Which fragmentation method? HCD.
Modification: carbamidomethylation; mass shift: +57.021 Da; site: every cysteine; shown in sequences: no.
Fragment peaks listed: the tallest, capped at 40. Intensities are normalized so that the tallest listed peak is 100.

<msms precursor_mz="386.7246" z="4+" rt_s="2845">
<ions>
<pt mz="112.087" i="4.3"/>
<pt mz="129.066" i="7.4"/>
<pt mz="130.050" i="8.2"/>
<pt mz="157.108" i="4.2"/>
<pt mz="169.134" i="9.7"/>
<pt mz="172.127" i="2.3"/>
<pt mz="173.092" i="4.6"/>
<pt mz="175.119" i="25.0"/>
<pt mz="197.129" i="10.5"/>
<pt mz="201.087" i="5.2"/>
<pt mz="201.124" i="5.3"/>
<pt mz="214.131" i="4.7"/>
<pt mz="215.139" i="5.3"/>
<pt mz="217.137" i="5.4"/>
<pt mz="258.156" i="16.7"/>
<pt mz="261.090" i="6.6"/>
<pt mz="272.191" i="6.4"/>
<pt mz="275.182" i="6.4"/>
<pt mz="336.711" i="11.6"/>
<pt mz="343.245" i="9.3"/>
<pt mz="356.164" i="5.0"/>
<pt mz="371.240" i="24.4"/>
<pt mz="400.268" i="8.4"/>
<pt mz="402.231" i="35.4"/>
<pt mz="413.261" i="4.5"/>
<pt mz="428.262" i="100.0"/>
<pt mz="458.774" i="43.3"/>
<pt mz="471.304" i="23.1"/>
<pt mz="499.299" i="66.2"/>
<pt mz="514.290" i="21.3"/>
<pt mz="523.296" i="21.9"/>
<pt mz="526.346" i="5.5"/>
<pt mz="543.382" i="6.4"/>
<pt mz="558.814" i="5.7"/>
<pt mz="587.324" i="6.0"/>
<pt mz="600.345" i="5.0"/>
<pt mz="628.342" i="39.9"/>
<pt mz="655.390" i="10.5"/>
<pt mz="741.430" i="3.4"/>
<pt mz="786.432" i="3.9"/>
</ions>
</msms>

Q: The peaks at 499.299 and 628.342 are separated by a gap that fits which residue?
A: The gap equals 129.043 and corresponds to glutamate (E), which has a residue mass of 129.043.

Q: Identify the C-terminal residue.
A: Arginine, R.

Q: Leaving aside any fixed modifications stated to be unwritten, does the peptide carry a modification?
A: No, there is none to report.

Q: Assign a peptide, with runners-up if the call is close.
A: RTIGAELMELVRR (firm, 99%)

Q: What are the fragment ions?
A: y1 +R (175.12); y4²⁺ +LVR (272.19); y5²⁺ +E (336.71); y6²⁺ +M (402.23); y7²⁺ +L (458.77); y8²⁺ +E (523.30); y9²⁺ +A (558.81); y10²⁺ +G (587.32); b2 +RT (258.16); b3 +I (371.24); b4 +G (428.26); b5 +A (499.30); b6 +E (628.34); b7 +L (741.43); y1-H2O (157.11); y3-NH3 (413.26); y4-NH3 (526.35); y5-NH3 (655.39); y6-NH3 (786.43); y8-H2O²⁺ (514.29); a3 (343.25); a4 (400.27); a5 (471.30); a6 (600.35); GA internal (129.07); AE-CO internal (173.09); TI-H2O internal (197.13); AE internal (201.09); TI internal (215.14); ME internal (261.09); imm R-NH3 (112.09)

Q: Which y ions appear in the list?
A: y1, y4, y5, y6, y7, y8, y9 and y10.

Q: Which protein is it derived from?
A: NCK-interacting protein with SH3 domain (NCKIPSD, Q9NZQ3), residues 310 to 322.